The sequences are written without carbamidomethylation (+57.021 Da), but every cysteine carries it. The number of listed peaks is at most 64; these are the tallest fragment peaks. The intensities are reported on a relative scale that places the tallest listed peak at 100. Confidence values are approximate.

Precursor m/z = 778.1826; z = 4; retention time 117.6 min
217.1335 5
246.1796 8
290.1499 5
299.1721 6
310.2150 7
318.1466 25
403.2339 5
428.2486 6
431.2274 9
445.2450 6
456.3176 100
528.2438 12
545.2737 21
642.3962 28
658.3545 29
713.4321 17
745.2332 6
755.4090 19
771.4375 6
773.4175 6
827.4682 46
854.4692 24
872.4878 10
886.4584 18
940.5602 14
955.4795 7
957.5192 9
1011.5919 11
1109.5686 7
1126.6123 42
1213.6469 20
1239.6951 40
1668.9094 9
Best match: EGKLPFTVVNGAPGYINLLDALNAWPLVK
Estimated confidence: 90%
Modifications: none
Elemental formula: C147H229N35O39
Precursor mass error: +0.0 ppm
Intensity explained: 79%
Bond coverage: 13 of 28
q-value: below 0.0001
Protein match: MGS-like domain-containing protein (SMACR_05730, A0A8S8ZBR0)
Protein's organism: Sordaria macrospora
Measured neutral mass: 3108.701 Da
Order not fixed by the main ion series: E1-L4, P5-T7, V9-A12, P13-L18, P26-L27, V28-K29
Assigned peaks: y4 456.3176, y7 827.4682, y10 1126.6123, y11 1239.6951, int. PFTVVN 658.3545, y5 642.3962, b8-H2O 854.4692, int. PGYIN 545.2737, b12 1213.6469, b7-H2O 755.4090, y6 713.4321, y8 940.5602, y9 1011.5919, b8 872.4878, int. PGYI 431.2274, y2 246.1796, b7 773.4175, int. PFTV 445.2450, int. ALN 299.1721, b4 428.2486

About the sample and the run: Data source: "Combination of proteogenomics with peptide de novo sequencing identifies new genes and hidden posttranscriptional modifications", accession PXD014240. Taxon: Sordaria macrospora. Recorded for this sample: strain: R19027 (wild type); genotype: wild type; genome: PRJNA391581; material: mycelium; time: 7 days; medium: BMM liquid medium; method: trypsin digestion, pH 8. The peptides result from digestion with trypsin.